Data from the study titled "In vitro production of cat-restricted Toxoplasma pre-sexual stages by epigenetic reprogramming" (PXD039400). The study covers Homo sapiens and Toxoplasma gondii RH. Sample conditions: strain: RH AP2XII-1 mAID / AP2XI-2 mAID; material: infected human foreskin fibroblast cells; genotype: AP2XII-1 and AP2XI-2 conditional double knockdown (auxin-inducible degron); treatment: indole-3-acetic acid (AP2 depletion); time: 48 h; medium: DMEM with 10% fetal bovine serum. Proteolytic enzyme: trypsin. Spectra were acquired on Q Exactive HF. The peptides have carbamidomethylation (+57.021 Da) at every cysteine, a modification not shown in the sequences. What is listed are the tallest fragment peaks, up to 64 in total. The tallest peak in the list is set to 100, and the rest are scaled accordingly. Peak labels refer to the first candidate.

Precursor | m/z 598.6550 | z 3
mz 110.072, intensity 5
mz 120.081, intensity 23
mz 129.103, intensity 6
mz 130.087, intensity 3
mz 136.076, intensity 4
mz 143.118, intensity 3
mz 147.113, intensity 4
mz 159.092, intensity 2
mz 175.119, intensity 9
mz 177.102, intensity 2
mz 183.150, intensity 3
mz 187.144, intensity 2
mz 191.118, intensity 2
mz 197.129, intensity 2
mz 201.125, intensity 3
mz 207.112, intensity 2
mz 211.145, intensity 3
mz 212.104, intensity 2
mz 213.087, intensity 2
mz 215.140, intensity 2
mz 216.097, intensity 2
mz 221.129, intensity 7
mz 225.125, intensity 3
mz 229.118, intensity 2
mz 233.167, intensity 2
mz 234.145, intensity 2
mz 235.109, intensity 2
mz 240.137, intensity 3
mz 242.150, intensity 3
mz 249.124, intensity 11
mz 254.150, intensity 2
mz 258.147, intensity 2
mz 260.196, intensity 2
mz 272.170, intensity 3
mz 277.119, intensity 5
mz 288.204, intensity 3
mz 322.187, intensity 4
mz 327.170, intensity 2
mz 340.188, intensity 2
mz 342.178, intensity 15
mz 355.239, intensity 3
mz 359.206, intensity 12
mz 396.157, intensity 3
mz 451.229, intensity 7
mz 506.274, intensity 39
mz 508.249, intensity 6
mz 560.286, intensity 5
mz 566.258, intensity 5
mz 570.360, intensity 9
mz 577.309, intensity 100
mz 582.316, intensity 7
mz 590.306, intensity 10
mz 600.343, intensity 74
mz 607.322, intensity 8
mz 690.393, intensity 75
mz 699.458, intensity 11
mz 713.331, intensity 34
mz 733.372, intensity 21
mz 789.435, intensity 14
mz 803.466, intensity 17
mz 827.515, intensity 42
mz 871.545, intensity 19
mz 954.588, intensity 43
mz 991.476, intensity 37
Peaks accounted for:
mz,ion
120.08,imm F
175.12,y1
240.14,b2-H2O
249.12,internal-FE-CO
258.15,b2
277.12,internal-FE
342.18,y3-NH3
359.21,y3
506.27,y4
560.29,y5-NH3
577.31,y5
690.39,y6
803.47,y7
991.48,b9
What it could be:
* EKIGTDAFEILAFPSR (fairly high)
Modified residues: none
Molecular formula: C82H128N20O25
Calculated monoisotopic mass: 1792.9359 Da
Precursor error: +4.0 ppm
Share of listed intensity explained: 46%
Bond coverage: 7 of 15
Residues whose order the peaks leave open: E1-K2, I3-E9, P14-S15